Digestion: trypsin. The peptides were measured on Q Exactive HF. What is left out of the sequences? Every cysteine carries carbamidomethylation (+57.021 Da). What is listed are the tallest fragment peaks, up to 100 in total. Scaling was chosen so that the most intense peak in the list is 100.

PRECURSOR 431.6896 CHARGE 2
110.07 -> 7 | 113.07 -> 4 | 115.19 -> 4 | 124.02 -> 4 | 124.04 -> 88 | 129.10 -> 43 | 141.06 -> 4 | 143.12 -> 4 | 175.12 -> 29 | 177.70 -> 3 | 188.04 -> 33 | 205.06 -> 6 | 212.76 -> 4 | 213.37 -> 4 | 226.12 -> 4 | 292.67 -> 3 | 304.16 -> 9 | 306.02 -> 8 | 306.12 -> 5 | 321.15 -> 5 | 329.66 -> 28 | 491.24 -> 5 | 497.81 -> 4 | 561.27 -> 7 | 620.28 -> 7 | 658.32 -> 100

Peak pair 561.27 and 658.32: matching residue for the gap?
The spacing comes out at 97.05. That corresponds to proline (P), residue mass 97.05.

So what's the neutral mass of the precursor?
861.365 Da, from (m/z − 1.00728) × 2.

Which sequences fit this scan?
GM[Oxidation]PQEER (0.98)

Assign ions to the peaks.
658.32	y5
175.12	y1
329.66	y5 2+
304.16	y2
561.27	y4
205.06	b2
321.15	y5-NH3 2+
141.06	b2-CH4SO
226.12	internal PQ

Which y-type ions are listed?
y1, y2, y4 and y5.

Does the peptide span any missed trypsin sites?
None were missed.